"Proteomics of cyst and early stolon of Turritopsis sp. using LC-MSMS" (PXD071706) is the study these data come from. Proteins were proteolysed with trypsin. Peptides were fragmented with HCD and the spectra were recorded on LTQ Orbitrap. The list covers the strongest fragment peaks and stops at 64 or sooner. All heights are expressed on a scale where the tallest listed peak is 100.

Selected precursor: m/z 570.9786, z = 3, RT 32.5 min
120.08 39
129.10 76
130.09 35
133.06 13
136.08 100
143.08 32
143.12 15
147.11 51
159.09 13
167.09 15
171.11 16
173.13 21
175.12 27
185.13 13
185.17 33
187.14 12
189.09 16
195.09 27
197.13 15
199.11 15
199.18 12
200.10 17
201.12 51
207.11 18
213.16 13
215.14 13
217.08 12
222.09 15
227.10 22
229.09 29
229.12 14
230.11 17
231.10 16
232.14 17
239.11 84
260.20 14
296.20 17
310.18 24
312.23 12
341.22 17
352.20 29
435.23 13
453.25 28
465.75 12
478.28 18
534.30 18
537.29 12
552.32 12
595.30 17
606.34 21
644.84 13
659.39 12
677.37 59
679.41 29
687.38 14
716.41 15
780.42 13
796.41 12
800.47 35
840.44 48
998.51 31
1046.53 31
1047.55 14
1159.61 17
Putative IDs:
1) THLTVIDTNGHVLYK [99%]
Precursor mass error: +2.3 ppm
Explained intensity: 38%
Cleavages seen: 12 of 14
Measured neutral mass: 1709.914 Da
Order not shown by the fragments: T1-H2, T8-N9
Assigned peaks: 129.10 is y1-H2O; 130.09 is y1-NH3; 136.08 is imm. Y; 147.11 is y1; 239.11 is b2; 310.18 is y2; 352.20 is b3; 435.23 is b4-H2O; 453.25 is b4; 534.30 is b5-H2O; 552.32 is b5; 595.30 is b11^2; 644.84 is b12^2; 659.39 is y5; 716.41 is y6; 780.42 is b7; 1046.53 is y9; 1159.61 is y10